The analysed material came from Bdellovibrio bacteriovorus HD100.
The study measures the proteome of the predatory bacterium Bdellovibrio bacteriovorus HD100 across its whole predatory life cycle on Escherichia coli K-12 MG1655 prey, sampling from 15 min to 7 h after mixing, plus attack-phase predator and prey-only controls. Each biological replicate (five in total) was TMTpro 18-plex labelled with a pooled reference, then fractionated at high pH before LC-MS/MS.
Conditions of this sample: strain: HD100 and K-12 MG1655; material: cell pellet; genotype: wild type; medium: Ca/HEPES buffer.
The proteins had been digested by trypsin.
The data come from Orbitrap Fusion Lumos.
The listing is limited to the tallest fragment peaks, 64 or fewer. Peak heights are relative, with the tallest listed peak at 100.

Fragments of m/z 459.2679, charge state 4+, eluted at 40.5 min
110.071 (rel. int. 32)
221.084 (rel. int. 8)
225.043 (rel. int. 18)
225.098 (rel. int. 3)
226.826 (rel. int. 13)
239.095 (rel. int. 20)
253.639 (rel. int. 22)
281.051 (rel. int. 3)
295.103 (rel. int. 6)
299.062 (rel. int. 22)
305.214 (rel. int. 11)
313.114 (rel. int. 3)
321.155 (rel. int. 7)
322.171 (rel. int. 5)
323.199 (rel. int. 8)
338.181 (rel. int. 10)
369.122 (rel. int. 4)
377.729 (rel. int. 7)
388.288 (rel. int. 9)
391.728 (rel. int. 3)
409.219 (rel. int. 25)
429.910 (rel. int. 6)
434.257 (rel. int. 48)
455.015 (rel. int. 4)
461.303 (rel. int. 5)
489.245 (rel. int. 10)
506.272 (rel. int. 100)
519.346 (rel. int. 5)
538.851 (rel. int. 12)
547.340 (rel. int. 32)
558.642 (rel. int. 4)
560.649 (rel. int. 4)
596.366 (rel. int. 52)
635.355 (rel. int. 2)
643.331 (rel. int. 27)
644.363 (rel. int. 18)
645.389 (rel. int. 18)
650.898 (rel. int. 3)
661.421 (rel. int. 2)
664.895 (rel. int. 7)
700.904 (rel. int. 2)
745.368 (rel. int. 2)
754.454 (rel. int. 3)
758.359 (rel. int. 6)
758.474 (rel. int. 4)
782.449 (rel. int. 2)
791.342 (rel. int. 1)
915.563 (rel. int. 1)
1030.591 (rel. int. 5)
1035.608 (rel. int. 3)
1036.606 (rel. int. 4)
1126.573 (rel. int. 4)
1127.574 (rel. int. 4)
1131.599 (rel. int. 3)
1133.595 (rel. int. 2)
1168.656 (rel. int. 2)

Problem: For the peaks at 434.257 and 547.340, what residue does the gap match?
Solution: The two peaks differ by 113.083; this matches leucine or isoleucine (L/I), residue mass 113.084.

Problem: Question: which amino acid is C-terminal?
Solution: Arginine (R).

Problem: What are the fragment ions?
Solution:
mz,ion
338.181,y2 +YR
409.219,y3 +A
506.272,y4 +P
253.639,y4²⁺
643.331,y5 +H
322.171,y5²⁺
758.359,y6 +D
644.363,y8²⁺ +PK[+304.2071]
429.910,y8³⁺
700.904,y9²⁺ +I
434.257,b1 +[+304.2071]-E
547.340,b2 +I
538.851,b4²⁺ +PK[+304.2071]
596.366,b5²⁺ +D
664.895,b6²⁺ +H
321.155,y2-NH3
489.245,y4-NH3
635.355,y8-H2O²⁺
519.346,a2
455.015,precursor-NH3⁴⁺
645.389,int(PK[+304.2071]D)
758.474,int(IPK[+304.2071]D)
782.449,int(PK[+304.2071]DH)
110.071,imm(H)
305.214,whole tag

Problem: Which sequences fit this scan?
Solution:
1) [+304.2071]-EIPK[+304.2071]DHPAYR	99%